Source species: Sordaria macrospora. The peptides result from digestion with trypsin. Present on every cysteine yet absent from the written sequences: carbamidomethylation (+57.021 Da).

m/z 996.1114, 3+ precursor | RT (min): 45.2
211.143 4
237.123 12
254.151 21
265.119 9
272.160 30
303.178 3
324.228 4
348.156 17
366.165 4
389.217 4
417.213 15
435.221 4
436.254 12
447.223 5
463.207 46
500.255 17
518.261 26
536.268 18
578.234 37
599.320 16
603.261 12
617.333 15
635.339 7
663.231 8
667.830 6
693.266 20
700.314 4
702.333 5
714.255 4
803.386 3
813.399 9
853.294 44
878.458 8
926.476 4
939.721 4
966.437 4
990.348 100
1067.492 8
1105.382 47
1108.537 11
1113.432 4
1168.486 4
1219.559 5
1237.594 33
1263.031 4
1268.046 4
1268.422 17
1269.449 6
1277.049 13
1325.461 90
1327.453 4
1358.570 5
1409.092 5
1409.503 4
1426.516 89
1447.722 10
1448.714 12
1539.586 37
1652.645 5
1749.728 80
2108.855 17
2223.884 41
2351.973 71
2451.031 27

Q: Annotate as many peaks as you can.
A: {"y2 +QR": 303.178, "y3 +C": 463.207, "y4 +D": 578.234, "y5 +D": 693.266, "y6 +C": 853.294, "y7 +H": 990.348, "y8 +D": 1105.382, "y9 +Y": 1268.422, "y10 +G": 1325.461, "y10(2+)": 663.231, "y11 +T": 1426.516, "y12 +L": 1539.586, "y14 +PL": 1749.728, "y17 +TEE": 2108.855, "y18 +D": 2223.884, "y19 +K": 2351.973, "y20 +V": 2451.031, "b3 +AVT": 272.160, "b4 +Y": 435.221, "b5 +T": 536.268, "b6 +V": 635.339, "b8 +KD": 878.458, "b10 +TE": 1108.537, "b11 +E": 1237.594, "b12(2+) +P": 667.830, "b13 +L": 1447.722, "y11-NH3": 1409.503, "y21-NH3(2+)": 1268.046, "b3-H2O": 254.151, "b4-H2O": 417.213, "b5-H2O": 518.261, "b6-H2O": 617.333, "int PL": 211.143, "int TY-CO": 237.123, "int TY": 265.119, "int PLL": 324.228, "int TYT-H2O": 348.156, "int TYT": 366.165, "b13 M+1": 1448.714}

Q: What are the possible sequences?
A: AVTYTVKDTEEPLLTGYDHCDDCQR
Probability: 0.99

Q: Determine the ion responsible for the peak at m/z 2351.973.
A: m/z 2351.973 corresponds to y19, i.e. the last 19 residues (KDTEEPLLTGYDHCDDCQR), charge 1+.

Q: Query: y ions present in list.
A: y2, y3, y4, y5, y6, y7, y8, y9, y10, y11, y12, y14, y17, y18, y19 and y20.

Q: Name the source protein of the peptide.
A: CENP-V/GFA domain-containing protein (SMACR_06573, A0A8S8ZSD7), residues 11 to 35.